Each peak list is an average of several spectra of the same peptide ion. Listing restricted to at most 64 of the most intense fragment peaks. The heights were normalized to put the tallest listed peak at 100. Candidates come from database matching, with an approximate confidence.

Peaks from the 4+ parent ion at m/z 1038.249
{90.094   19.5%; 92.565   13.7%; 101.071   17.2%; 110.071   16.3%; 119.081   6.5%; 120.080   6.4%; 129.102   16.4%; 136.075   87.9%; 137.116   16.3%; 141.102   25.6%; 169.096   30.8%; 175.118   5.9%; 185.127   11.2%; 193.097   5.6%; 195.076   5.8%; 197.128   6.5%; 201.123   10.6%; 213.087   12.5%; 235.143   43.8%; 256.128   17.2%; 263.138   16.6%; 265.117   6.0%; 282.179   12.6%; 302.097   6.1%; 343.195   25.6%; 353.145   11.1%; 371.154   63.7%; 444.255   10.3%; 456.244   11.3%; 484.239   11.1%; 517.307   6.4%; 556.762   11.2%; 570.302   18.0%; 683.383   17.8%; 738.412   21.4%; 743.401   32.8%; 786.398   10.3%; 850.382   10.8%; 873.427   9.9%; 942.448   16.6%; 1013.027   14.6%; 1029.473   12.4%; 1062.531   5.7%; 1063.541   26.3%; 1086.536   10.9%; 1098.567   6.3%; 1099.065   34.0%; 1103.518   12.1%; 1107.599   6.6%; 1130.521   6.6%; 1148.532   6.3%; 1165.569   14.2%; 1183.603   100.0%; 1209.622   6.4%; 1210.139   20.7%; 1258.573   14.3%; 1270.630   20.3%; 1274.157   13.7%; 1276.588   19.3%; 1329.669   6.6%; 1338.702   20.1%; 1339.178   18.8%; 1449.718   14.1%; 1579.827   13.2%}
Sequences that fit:
1. YVIGHLCSSSTQPASDIYEDEGILMISPGATNPELTQRG (0.60)
Peak identities:
{90.094   19.5% = unknown; 92.565   13.7% = unknown; 101.071   17.2% = imm(Q); 110.071   16.3% = imm(H); 119.081   6.5% = unknown; 120.080   6.4% = unknown; 129.102   16.4% = unknown; 136.075   87.9% = imm(Y); 137.116   16.3% = unknown; 141.102   25.6% = unknown; 169.096   30.8% = unknown; 175.118   5.9% = unknown; 185.127   11.2% = unknown; 193.097   5.6% = unknown; 195.076   5.8% = unknown; 197.128   6.5% = unknown; 201.123   10.6% = unknown; 213.087   12.5% = unknown; 235.143   43.8% = a2; 256.128   17.2% = int PAS; 263.138   16.6% = b2; 265.117   6.0% = unknown; 282.179   12.6% = unknown; 302.097   6.1% = int DEG; 343.195   25.6% = int LTQ; 353.145   11.1% = unknown; 371.154   63.7% = int PASD; 444.255   10.3% = unknown; 456.244   11.3% = unknown; 484.239   11.1% = int PASDI; 517.307   6.4% = unknown; 556.762   11.2% = unknown; 570.302   18.0% = b5; 683.383   17.8% = b6; 738.412   21.4% = unknown; 743.401   32.8% = unknown; 786.398   10.3% = b7; 850.382   10.8% = unknown; 873.427   9.9% = b8; 942.448   16.6% = b9-H2O; 1013.027   14.6% = unknown; 1029.473   12.4% = b10-H2O; 1062.531   5.7% = unknown; 1063.541   26.3% = unknown; 1086.536   10.9% = y10; 1098.567   6.3% = unknown; 1099.065   34.0% = unknown; 1103.518   12.1% = unknown; 1107.599   6.6% = unknown; 1130.521   6.6% = b11-H2O; 1148.532   6.3% = b11; 1165.569   14.2% = unknown; 1183.603   100.0% = unknown; 1209.622   6.4% = unknown; 1210.139   20.7% = unknown; 1258.573   14.3% = b12-H2O; 1270.630   20.3% = unknown; 1274.157   13.7% = unknown; 1276.588   19.3% = b12; 1329.669   6.6% = y38 3+; 1338.702   20.1% = unknown; 1339.178   18.8% = unknown; 1449.718   14.1% = unknown; 1579.827   13.2% = unknown}

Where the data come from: Species sampled: Escherichia coli. Fragmentation by HCD.